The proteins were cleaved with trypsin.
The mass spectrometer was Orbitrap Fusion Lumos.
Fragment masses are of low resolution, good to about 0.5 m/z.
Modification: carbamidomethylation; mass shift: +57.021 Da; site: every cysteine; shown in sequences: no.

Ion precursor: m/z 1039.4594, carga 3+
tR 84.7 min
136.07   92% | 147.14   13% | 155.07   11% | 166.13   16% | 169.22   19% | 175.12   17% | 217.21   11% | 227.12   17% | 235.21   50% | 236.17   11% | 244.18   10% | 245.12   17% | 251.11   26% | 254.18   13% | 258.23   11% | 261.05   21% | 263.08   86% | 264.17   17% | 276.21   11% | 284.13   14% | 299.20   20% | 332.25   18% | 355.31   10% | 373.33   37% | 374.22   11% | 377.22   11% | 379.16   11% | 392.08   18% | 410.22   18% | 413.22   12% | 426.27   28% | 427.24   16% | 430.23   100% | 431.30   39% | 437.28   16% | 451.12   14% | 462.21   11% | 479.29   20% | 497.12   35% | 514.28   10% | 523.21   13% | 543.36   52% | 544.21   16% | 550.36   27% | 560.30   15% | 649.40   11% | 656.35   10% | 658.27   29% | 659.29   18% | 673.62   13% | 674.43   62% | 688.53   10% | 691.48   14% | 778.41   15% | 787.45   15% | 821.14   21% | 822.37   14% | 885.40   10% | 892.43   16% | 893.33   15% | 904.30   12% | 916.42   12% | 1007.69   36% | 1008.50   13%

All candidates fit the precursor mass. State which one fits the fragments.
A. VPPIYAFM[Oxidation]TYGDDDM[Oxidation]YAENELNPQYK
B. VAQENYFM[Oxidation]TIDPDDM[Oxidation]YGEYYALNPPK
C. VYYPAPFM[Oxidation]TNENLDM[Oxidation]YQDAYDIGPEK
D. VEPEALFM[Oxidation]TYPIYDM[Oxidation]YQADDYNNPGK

C, which is VYYPAPFM[Oxidation]TNENLDM[Oxidation]YQDAYDIGPEK. How many b and y ions match? 2 for A, 5 for B, 14 for C and 2 for D.

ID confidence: 0.99
Explained peaks: 136.07 is immonium Y; 147.14 is y1; 235.21 is a2; 245.12 is b2-18; 258.23 is y2-18; 263.08 is b2; 276.21 is y2; 355.31 is y3-18; 373.33 is y3; 374.22 is y3 M+1; 413.22 is y4-17; 426.27 is b3; 430.23 is y4; 431.30 is y4 M+1; 523.21 is b4; 543.36 is y5; 544.21 is y5 M+1; 658.27 is y6; 691.48 is b6; 892.43 is y8; 1007.69 is y9; 1008.50 is y9 M+1